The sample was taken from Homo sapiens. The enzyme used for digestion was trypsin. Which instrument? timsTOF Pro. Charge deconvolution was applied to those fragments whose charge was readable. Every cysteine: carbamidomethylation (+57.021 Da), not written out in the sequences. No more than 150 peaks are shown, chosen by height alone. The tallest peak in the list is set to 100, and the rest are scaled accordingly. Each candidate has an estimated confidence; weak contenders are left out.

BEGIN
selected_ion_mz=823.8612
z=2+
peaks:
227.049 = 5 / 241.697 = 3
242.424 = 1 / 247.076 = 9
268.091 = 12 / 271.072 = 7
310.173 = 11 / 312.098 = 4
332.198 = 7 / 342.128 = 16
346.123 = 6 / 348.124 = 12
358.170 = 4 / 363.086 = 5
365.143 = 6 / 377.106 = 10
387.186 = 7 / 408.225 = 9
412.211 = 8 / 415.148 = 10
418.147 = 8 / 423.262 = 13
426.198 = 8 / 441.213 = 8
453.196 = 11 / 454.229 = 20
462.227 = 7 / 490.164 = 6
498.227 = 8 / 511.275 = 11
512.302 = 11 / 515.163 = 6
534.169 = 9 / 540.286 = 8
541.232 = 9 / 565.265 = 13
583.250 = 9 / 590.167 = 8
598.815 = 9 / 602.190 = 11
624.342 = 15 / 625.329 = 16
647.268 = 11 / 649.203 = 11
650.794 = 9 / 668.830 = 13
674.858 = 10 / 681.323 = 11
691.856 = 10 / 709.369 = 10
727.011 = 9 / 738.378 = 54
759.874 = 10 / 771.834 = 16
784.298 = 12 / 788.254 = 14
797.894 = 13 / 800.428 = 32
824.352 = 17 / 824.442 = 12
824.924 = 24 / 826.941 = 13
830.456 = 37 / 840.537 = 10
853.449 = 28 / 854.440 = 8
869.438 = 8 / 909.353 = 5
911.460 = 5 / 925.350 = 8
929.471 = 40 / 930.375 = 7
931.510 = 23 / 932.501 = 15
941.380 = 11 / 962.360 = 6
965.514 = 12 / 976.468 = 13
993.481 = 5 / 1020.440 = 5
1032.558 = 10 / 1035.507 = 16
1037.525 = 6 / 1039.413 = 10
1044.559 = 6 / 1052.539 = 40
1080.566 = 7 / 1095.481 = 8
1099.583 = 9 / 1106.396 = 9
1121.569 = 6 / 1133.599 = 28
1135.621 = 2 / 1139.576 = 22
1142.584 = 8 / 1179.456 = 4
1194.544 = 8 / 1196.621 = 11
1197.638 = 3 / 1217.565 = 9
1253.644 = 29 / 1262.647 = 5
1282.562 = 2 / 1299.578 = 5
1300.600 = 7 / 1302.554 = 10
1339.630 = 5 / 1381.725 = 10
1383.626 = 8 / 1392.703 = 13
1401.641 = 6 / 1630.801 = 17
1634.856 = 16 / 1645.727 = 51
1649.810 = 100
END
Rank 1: MDTCSSNLNNSIYK
Estimated confidence: 0.99
Precursor error: +0.1 ppm | Backbone bonds with an ion: 9 of 13 | Species: Homo sapiens | Measured neutral mass: 1645.708 Da | Order not shown by the fragments: M1-D2, N7-L8, N10-S11, Y13-K14
Fragment ions: 310.17 -> y2+ +YK, 423.26 -> y3+ +I, 624.34 -> y5+ +NS, 738.38 -> y6+ +N, 965.51 -> y8+ +NL, 1052.54 -> y9+ +S, 1139.58 -> y10+ +S, 247.08 -> b2+ +MD, 348.12 -> b3+ +T, 909.35 -> b8+, 1035.51 -> y9-NH3+, 1121.57 -> y10-H2O+, 1282.56 -> y11-NH3+, 1383.63 -> y12-NH3+